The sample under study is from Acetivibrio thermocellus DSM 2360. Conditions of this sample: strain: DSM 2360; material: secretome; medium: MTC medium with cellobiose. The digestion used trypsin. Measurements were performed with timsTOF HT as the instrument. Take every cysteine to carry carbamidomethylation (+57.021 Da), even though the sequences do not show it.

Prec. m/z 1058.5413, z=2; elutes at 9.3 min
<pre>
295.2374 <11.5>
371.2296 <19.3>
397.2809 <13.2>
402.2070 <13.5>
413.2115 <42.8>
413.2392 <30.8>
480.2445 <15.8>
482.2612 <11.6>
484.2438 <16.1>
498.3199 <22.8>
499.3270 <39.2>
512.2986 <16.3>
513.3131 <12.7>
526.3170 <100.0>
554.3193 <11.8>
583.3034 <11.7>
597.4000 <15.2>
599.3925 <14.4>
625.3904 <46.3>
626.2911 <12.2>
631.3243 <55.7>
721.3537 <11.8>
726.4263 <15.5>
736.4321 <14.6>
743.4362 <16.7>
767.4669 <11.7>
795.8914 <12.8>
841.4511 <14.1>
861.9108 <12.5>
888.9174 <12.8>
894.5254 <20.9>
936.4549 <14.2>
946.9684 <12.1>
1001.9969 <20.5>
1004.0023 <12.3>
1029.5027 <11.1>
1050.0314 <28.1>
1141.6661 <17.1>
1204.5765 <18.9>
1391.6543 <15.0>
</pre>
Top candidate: ILIGEVTSVDISEEFAHEK
Probability: 99%
Could also be: none
Modifications: none | Calculated monoisotopic mass: 2115.0736 Da | Error: -2.6 ppm | Intensity explained: 52% | Cleavages seen: 9 of 18 | From protein: Aldehyde-alcohol dehydrogenase (Cthe_0423, A3DCI2) | Residues: 324-342 | Protein's organism: Acetivibrio thermocellus | Observed mass: 2115.068 Da
Interpreted peaks:
mz,ion
413.2115,y3
484.2438,y4
631.3243,y5
795.8914,y14^2
888.9174,y16^2
1001.9969,y18^2
397.2809,b4
526.3170,b5
625.3904,b6
726.4263,b7
936.4549,y17-H2O^2
894.5254,b9-H2O
1050.0314,p-NH3^2
413.2392,internal LIGE